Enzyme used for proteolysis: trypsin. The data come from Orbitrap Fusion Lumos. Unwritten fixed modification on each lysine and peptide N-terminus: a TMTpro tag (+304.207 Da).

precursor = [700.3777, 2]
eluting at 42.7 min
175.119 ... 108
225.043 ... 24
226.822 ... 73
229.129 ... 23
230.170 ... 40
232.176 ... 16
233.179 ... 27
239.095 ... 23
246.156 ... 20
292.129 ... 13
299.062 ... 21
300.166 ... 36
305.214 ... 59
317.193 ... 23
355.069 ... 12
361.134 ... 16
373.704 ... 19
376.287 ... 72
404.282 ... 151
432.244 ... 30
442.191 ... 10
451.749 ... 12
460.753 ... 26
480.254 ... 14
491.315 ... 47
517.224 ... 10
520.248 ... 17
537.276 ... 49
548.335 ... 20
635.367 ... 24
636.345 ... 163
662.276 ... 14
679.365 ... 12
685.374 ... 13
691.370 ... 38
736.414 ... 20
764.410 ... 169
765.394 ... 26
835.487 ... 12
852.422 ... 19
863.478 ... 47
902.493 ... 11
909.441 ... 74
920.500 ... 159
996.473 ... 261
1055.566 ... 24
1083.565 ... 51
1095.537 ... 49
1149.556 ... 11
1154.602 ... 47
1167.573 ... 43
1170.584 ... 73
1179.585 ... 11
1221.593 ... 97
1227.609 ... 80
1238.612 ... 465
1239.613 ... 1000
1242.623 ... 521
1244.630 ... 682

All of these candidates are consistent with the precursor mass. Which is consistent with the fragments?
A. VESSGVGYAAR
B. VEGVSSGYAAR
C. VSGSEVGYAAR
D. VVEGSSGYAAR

Answer: C

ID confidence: very high
Fragment matches: y1 at 175.119; y2 at 246.156; y3 at 317.193; y4 at 480.254; y5 at 537.276; y6 at 636.345; y7 at 765.394; y8 at 852.422; y9 at 909.441; y10 at 996.473; b1 at 404.282; b2 at 491.315; b3 at 548.335; b4 at 635.367; b5 at 764.410; b6 at 863.478; b7 at 920.500; b8 at 1083.565; b9 at 1154.602; y2-NH3 at 229.129; y3-NH3 at 300.166; y5-NH3 at 520.248; b7-H2O at 902.493; a1 at 376.287; a5 at 736.414; a6 at 835.487; a8 at 1055.566; prec-H2O++ at 691.370; int. GYA at 292.129; int. SGSE at 361.134; cleaved tag at 305.214